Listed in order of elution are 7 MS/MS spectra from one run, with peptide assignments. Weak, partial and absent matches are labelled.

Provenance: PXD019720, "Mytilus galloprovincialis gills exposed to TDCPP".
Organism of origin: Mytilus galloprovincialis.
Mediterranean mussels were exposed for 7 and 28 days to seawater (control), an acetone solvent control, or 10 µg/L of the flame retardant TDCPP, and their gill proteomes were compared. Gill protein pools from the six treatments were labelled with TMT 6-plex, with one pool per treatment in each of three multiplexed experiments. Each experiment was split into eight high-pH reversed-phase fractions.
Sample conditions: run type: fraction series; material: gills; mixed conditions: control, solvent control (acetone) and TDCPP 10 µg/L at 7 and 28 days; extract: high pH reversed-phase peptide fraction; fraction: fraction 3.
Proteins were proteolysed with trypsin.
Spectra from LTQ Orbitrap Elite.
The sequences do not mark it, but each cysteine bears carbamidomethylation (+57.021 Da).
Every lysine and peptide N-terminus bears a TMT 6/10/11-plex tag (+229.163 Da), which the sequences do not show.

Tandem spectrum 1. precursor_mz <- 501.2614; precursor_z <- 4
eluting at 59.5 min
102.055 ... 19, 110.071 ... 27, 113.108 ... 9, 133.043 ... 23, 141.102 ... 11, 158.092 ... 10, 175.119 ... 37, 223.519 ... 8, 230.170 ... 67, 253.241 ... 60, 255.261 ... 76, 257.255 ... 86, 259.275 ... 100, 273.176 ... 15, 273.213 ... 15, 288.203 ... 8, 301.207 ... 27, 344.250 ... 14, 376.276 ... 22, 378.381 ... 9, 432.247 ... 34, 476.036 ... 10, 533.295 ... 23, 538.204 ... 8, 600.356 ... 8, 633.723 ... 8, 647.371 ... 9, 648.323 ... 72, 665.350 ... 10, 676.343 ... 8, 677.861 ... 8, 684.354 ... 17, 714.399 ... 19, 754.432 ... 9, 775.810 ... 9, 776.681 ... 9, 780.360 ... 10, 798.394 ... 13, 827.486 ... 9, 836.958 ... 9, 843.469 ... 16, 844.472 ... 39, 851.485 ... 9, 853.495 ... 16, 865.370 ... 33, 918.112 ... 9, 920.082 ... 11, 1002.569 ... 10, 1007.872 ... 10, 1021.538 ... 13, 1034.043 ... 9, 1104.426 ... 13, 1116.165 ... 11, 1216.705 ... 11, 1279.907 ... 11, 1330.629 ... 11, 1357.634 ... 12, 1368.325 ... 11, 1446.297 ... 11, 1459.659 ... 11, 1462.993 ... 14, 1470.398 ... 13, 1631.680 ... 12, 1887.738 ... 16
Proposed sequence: AMTDCGEPHKELR (prob. 0.95)
Precursor mass error: -0.6 ppm | Intensity explained: 32%
Fragment ions: 648.32 -> b_4, 230.17 -> whole tag, 175.12 -> y_1, 432.25 -> b_2, 865.37 -> b_6, 301.21 -> b_1, 110.07 -> Imm-H, 533.30 -> b_3, 133.04 -> Imm-C(cam), 102.06 -> Imm-E, 273.21 -> a_1, 158.09 -> y_1-NH3, 288.20 -> y_2, 677.86 -> y_9++

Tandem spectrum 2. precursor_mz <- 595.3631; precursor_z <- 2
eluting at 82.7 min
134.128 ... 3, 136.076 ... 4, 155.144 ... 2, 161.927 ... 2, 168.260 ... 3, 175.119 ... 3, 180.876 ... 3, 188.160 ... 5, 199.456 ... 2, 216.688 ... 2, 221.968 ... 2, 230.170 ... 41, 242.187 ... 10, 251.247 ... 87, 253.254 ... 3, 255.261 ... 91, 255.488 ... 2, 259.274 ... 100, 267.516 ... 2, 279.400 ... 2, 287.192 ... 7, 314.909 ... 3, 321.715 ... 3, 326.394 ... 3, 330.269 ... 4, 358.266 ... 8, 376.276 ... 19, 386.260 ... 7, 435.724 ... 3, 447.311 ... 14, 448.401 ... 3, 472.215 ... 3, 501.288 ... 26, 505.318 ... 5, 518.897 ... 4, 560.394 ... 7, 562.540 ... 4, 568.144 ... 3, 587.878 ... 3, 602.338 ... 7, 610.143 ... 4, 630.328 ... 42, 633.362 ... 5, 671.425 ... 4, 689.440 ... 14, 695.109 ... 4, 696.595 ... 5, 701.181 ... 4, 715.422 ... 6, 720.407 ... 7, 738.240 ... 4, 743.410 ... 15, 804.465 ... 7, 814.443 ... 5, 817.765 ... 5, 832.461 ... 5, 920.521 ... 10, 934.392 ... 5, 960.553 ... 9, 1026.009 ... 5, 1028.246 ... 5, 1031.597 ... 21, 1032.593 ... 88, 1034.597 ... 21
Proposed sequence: GVDEIAK (prob. 0.90)
Precursor mass error: -0.3 ppm | Intensity explained: 28%
Fragment ions: 630.33 -> b_4, 230.17 -> whole tag, 501.29 -> b_3, 376.28 -> y_1, 743.41 -> b_5, 689.44 -> y_4, 447.31 -> y_2, 358.27 -> a_2, 287.19 -> b_1, 602.34 -> a_4, 804.47 -> y_5, 560.39 -> y_3, 386.26 -> b_2, 715.42 -> a_5, 814.44 -> b_6, 671.43 -> y_4-H2O

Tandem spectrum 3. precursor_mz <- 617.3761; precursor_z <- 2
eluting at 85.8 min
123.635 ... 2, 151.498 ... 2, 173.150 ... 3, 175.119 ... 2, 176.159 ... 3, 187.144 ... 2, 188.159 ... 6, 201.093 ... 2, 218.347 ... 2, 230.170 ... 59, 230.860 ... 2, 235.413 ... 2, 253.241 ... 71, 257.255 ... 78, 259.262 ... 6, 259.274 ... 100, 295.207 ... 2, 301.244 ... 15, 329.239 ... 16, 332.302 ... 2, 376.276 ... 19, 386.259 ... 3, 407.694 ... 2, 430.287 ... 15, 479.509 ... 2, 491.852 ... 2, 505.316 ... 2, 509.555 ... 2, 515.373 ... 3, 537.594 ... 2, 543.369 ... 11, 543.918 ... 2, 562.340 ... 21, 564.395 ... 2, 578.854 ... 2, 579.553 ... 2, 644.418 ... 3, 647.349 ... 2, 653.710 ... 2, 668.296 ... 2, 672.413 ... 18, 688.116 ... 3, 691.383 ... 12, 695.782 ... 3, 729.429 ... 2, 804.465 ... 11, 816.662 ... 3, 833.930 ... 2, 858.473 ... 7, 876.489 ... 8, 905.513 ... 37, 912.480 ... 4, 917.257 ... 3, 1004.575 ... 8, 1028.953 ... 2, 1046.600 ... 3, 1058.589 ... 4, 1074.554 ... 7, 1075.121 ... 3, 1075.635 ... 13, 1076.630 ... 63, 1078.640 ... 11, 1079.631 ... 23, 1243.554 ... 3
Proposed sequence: VTLEGEK (prob. 0.85); or another sequence or form (prob. 0.15)
Precursor mass error: -0.4 ppm | Intensity explained: 34% | Taxon: Mytilus galloprovincialis
Fragment ions: 230.17 -> whole tag, 905.51 -> y_6, 562.34 -> y_3, 376.28 -> y_1, 672.41 -> b_4, 329.24 -> b_1, 301.24 -> a_1, 430.29 -> b_2, 691.38 -> y_4, 543.37 -> b_3, 804.47 -> y_5, 858.47 -> b_6, 644.42 -> a_4, 515.37 -> a_3, 505.32 -> y_2, 729.43 -> b_5

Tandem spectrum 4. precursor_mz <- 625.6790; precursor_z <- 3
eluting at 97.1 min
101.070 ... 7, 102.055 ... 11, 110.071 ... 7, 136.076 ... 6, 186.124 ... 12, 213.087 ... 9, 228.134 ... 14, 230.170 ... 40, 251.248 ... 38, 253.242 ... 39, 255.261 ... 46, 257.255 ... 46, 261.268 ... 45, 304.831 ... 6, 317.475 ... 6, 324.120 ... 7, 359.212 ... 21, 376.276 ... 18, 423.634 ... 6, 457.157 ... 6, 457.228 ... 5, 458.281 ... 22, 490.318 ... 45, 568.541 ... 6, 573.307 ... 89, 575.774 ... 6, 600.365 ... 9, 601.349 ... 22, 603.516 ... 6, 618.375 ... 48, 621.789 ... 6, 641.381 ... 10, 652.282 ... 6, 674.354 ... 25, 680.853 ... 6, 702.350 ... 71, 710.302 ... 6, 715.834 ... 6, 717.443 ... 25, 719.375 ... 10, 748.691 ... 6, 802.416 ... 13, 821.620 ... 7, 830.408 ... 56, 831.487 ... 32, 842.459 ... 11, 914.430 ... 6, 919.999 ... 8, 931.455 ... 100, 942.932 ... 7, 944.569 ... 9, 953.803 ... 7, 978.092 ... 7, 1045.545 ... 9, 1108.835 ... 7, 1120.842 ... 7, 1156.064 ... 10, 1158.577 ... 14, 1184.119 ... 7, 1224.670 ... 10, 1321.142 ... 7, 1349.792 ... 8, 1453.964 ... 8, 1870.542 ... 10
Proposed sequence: ELEESNIPIMNK (prob. 0.50); or another sequence or form (prob. 0.50)
Fragment ions: 931.46 -> b_6, 490.32 -> y_2, 230.17 -> whole tag, 831.49 -> y_5, 601.35 -> b_3, 359.21 -> b_1, 376.28 -> y_1, 102.06 -> Imm-E, 944.57 -> y_6, 914.43 -> b_6-NH3

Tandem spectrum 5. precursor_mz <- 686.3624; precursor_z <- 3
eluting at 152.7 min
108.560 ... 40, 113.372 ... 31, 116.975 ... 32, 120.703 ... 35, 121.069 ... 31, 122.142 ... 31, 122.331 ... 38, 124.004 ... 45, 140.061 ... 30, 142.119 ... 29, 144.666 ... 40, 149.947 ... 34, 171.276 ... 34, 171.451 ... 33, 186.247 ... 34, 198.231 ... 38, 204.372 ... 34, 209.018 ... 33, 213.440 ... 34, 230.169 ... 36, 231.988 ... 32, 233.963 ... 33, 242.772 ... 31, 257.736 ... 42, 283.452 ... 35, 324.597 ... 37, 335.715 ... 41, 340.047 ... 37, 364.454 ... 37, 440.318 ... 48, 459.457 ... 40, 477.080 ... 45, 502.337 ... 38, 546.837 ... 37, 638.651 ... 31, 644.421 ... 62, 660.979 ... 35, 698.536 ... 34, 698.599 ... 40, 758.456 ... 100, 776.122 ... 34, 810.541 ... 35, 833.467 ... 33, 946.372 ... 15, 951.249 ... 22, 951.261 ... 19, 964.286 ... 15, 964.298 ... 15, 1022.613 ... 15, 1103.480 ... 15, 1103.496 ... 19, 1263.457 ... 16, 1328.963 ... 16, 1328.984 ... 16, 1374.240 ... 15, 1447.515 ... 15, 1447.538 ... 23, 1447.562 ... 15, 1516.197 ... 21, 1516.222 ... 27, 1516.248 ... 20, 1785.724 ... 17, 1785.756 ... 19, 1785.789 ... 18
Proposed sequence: TSLINPVNVIQDDDER (prob. 0.35); or another sequence or form (prob. 0.65)
Fragment ions: 758.46 -> b_5, 644.42 -> b_4, 230.17 -> whole tag, 1103.50 -> y_9

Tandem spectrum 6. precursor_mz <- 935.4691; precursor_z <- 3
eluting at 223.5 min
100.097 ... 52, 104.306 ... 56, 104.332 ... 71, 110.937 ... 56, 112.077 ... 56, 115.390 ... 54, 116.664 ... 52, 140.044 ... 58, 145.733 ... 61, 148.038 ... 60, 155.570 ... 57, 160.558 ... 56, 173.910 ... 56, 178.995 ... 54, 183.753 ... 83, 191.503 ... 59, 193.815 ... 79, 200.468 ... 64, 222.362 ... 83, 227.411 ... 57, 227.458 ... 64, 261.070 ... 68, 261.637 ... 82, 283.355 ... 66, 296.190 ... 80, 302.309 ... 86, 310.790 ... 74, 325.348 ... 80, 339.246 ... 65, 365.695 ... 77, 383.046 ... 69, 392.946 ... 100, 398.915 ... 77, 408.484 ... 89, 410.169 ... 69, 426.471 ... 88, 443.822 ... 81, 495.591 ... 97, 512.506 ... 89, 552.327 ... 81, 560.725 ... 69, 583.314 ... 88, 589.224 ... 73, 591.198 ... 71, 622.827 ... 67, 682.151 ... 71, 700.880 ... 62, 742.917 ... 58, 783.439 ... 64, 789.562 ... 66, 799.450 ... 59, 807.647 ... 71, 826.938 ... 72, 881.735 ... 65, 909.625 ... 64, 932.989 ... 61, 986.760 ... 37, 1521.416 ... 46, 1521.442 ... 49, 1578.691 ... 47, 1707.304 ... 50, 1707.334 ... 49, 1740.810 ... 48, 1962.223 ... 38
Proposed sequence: unidentified

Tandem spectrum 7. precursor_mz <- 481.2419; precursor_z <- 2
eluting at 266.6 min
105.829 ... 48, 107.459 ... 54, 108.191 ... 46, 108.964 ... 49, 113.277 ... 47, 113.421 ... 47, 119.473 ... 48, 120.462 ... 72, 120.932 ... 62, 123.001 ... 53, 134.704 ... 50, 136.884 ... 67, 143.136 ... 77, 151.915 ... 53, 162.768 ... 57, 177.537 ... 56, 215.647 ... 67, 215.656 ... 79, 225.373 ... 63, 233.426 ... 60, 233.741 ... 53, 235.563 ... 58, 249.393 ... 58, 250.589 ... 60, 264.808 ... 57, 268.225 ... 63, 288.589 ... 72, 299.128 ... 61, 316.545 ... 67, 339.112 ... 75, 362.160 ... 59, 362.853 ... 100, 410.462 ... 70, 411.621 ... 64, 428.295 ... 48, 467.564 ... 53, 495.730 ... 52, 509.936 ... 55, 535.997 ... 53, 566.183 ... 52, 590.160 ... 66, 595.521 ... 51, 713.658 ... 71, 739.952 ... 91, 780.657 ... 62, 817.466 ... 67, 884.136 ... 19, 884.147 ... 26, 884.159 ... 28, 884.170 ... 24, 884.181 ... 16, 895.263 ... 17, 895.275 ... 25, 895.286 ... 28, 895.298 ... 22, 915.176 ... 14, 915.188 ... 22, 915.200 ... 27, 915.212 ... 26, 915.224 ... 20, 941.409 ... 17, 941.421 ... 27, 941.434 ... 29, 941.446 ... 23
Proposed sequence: not identified